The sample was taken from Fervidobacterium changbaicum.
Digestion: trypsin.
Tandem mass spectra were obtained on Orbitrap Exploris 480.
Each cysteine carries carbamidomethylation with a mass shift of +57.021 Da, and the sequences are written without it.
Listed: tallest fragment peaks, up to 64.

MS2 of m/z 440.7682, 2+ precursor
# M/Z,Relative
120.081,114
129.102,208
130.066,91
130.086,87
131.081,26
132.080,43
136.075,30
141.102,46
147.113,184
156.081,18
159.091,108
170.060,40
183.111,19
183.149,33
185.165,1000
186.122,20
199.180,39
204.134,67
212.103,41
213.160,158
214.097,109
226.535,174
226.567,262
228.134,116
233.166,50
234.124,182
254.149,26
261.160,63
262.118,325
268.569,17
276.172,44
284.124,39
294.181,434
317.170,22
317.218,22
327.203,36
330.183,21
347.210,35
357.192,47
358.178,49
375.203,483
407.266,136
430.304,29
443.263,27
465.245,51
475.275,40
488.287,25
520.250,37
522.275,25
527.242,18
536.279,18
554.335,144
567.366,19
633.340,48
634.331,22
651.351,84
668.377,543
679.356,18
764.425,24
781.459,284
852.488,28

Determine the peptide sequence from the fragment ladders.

Neutral mass 879.522 Da (precursor m/z 440.7682, 2+).

From the C-terminus, the y series, with water plus one proton (19.018) as its origin:
y1 147.113: +128.095 = K
y2 294.181: +147.068 = F
y3 407.266: +113.085 = L/I
y4 554.335: +147.069 = F
y5 668.377: +114.042 = N
y6 781.459: +113.082 = L/I
Interval from the last y ion to the full peptide (MH+): 99.07 = V

b ions, from the N-terminus, starting at a proton (1.007):
b2 213.160: +212.153 = possibly L/I + V (order not shown)
b3 327.203: +114.043 = N

The peptide comes out as VINFLFK, calculated mass 879.522 Da. These steps cannot tell L from I.

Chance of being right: 0.99
Interpreted peaks: 120.081 immonium F; 129.102 y1-H2O; 130.086 y1-NH3; 147.113 y1; 185.165 a2; 213.160 b2; 228.134 internal IN; 233.166 internal FL-CO; 234.124 internal NF-CO; 261.160 internal FL; 262.118 internal NF; 276.172 y2-H2O; 294.181 y2; 327.203 b3; 375.203 internal INF; 407.266 y3; 488.287 internal INFL; 554.335 y4; 651.351 y5-NH3; 668.377 y5; 781.459 y6